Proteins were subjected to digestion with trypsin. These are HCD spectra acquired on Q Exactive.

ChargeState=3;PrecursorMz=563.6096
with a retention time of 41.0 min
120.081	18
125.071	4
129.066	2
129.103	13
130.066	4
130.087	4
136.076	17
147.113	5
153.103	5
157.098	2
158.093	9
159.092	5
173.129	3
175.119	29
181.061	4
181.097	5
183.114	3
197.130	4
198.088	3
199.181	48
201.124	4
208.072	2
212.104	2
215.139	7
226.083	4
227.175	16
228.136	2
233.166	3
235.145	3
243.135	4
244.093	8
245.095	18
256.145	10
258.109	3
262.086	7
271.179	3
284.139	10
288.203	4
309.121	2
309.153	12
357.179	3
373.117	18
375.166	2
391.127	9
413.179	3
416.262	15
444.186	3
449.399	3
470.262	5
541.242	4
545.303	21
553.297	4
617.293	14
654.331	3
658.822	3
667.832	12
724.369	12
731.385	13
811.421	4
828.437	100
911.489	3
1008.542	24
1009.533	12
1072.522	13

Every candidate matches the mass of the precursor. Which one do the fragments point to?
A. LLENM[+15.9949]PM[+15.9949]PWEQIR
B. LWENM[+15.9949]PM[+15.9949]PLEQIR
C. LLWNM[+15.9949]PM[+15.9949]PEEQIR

LLENM[+15.9949]PM[+15.9949]PWEQIR, candidate A. Number of matched b and y ions: 10 for A, 4 for B and 5 for C.

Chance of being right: 99%
Ion assignments: 175.119: y1, 288.203: y2, 416.262: y3, 545.303: y4, 731.385: y5, 828.437: y6, 1072.522: y8, 227.175: b2, 470.262: b4, 617.293: b5, 158.093: y1-NH3, 271.179: y2-NH3, 553.297: b5-CH4SO, 199.181: a2, 215.139: int LE-CO, 226.083: int EN-H2O, 243.135: int LE, 244.093: int EN, 245.095: int M[+15.9949]P, 256.145: int PW-CO, 258.109: int EQ, 262.086: int NM[+15.9949], 284.139: int PW, 357.179: int LEN, 373.117: int ENM[+15.9949]-H2O, 391.127: int ENM[+15.9949], 413.179: int PWE, 444.186: int WEQ, 541.242: int PWEQ, 159.092: immonium W